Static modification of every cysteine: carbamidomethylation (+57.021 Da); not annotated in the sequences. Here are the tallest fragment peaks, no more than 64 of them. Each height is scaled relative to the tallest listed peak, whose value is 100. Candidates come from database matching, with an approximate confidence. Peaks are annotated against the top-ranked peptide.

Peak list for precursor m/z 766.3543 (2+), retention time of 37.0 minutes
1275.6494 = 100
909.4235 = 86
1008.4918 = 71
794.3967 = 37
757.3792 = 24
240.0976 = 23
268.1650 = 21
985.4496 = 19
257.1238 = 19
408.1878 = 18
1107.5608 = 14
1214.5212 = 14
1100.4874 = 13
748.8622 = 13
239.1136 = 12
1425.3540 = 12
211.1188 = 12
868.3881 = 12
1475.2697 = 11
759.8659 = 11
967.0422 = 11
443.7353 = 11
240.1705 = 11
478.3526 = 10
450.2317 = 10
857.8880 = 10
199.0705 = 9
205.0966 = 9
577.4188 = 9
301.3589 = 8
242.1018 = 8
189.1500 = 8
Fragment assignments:
450.23	y4
985.45	y9
1100.49	y10
1214.52	y11
205.10	b2
Candidates, best first:
  GFLNDGSIDYSSTR (confidence 90%)
Mods: none
Elemental formula: C65H98N18O25
Theoretical neutral mass: 1530.6951 Da
Error: -0.7 ppm
Explained intensity: 10%
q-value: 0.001
Protein match: L-type lectin-like domain-containing protein (CTHT_0024750, G0S5M0)

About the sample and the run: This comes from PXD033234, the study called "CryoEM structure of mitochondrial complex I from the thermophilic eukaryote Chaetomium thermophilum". Material from Thermochaetoides thermophila was analysed. Experimental condition: material: purified mitochondrial complex I. For digestion, trypsin was used. Mass spectrometer: Orbitrap Fusion Lumos. Fragmentation method: HCD.